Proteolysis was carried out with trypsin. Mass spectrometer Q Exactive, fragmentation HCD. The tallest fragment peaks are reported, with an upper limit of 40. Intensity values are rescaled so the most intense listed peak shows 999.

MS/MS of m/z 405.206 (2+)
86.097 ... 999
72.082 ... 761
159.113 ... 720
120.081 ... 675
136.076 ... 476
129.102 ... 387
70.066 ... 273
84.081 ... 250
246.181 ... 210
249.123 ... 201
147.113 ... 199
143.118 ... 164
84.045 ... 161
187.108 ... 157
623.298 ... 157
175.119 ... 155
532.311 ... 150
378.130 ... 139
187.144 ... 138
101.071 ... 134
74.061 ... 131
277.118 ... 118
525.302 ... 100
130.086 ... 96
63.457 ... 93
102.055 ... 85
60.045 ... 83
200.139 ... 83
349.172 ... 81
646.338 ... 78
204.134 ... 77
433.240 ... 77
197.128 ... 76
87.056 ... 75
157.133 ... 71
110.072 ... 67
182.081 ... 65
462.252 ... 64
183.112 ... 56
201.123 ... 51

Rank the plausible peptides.
SVDFDVK [90%]

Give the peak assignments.
y1+ (147.11); y2+ (246.18); y5+ (623.30); b2+ (187.11); y1-H2O+ (129.10); y1-NH3+ (130.09); a1+ (60.05); a2+ (159.11); int DFD (378.13); imm(V) (72.08); imm(K-NH3) (84.08); imm(F) (120.08)

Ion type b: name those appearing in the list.
b2.

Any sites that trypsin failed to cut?
The peptide contains none.